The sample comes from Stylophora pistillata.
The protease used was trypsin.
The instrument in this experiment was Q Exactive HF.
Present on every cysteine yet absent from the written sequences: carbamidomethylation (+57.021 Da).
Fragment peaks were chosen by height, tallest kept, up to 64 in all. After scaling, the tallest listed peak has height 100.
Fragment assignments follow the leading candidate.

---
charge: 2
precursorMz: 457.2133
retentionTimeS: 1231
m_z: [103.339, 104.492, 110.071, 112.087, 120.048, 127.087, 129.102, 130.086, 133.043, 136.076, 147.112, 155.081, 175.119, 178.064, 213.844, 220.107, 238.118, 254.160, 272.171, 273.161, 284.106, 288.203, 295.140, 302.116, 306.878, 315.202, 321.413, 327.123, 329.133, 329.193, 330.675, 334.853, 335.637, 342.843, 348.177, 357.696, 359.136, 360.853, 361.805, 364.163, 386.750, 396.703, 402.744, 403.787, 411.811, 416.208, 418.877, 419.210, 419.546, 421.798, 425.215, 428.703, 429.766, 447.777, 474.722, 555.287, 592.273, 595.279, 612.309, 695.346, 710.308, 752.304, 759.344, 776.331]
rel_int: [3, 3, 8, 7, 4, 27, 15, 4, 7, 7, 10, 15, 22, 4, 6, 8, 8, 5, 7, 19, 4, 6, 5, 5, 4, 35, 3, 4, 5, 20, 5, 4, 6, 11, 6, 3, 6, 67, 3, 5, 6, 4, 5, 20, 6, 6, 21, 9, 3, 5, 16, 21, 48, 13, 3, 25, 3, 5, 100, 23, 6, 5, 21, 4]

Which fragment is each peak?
[(175.119, "y_1"), (272.171, "y_2"), (329.193, "y_3"), (555.287, "y_5"), (612.309, "y_6"), (759.344, "y_7"), (428.703, "y_8(2+)"), (155.081, "b_2"), (302.116, "b_3"), (359.136, "b_4"), (254.160, "y_2-18"), (595.279, "y_6-17"), (695.346, "y_7-64"), (396.703, "y_8-64(2+)"), (238.118, "b_3-64"), (284.106, "b_3-18"), (295.140, "b_4-64"), (127.087, "a_2"), (425.215, "prec-64(2+)"), (112.087, "imm. R-17")]

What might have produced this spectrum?
GPM[Oxidation]GPQ[Deamidated]GPR
ID confidence: 98%